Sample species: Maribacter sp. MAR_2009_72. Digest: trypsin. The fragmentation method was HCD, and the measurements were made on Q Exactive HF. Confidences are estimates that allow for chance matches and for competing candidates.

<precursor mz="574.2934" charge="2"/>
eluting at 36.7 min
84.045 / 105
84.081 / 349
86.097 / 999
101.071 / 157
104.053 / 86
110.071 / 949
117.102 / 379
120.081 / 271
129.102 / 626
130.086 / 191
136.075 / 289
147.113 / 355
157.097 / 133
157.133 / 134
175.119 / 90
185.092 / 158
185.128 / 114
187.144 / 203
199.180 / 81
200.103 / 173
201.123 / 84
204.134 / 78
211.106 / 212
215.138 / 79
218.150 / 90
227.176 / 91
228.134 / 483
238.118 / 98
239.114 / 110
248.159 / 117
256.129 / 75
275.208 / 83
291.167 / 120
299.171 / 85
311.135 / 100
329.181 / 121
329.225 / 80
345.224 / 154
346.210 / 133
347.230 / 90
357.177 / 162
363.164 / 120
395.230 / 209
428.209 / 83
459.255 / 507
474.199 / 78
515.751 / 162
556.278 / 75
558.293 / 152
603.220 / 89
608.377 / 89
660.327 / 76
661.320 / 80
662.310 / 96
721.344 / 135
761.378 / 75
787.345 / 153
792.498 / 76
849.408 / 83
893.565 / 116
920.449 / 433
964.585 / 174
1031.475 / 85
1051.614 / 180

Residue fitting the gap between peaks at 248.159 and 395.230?
Gap: 147.071 | Match: phenylalanine (F) | Residue mass: 147.068

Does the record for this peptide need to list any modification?
No, nothing to report.

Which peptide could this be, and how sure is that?
- VQAQYYFTK 0.99

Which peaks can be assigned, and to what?
y1 at 147.113, y2 at 248.159, y3 at 395.230, y4 at 558.293, y6 at 849.408, y7 at 920.449, b2 at 228.134, b3 at 299.171, y1-H2O at 129.102, y1-NH3 at 130.086, y8-NH3 at 1031.475, y8-H2O++ at 515.751, b2-NH3 at 211.106, AQY internal at 363.164, YYF internal at 474.199, imm(Q-NH3) at 84.045, imm(K-NH3) at 84.081, imm(Q) at 101.071, imm(F) at 120.081, imm(Y) at 136.075

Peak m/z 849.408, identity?
At m/z 849.408 the ion is y6, which denotes the last 6 residues (QYYFTK), charge 1+.

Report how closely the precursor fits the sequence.
The calculated value is m/z 574.2928, and the resulting error is +1.1 ppm.

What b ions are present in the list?
b2 and b3.